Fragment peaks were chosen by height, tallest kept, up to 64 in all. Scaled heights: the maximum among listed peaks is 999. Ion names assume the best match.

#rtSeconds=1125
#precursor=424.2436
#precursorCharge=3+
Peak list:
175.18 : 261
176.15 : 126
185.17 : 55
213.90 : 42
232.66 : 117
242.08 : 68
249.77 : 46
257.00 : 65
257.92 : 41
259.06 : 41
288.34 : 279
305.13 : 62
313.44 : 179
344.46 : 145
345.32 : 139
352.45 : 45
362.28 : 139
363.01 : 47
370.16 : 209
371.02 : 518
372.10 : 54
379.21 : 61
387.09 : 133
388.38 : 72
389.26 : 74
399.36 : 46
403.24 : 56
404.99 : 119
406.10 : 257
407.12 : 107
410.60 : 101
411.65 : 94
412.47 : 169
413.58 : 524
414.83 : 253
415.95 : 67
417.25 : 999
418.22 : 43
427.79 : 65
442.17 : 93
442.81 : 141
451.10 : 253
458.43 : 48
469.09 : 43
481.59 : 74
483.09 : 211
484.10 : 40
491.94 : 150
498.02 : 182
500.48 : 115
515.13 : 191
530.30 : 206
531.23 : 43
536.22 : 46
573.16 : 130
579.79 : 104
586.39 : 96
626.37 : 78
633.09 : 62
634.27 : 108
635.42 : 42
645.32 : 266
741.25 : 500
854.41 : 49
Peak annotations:
175.18: y(1)
242.08: b(2)
249.77: b(4)++
288.34: y(2)
362.28: b(6)-H2O++
370.16: b(3)
371.02: b(6)++
387.09: y(6)++
417.25: y(3)
418.22: y(3) M+1
427.79: b(7)++
451.10: y(7)++
515.13: y(8)++
530.30: y(4)
531.23: y(4) M+1
626.37: b(5)
645.32: y(5)
741.25: b(6)
854.41: b(7)
Peptide matches:
  KLQQQDIELR (prob. 99%)
Formula: C54H95N17O18
Monoisotopic mass: 1269.7041 Da
Error: +3.8 ppm
Explained intensity: 47%
Backbone bonds with an ion: 8 of 9
Organism: Trichococcus patagoniensis
Observed mass: 1269.709 Da
Order not shown by the fragments: K1-L2

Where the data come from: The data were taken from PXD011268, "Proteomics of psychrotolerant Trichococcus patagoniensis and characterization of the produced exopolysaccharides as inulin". The sample comes from Trichococcus patagoniensis. Digestion: trypsin. The measurements used LTQ Orbitrap as the mass spectrometer and CID for fragmentation. Low-resolution MS/MS; allow 0.5 m/z on fragment masses.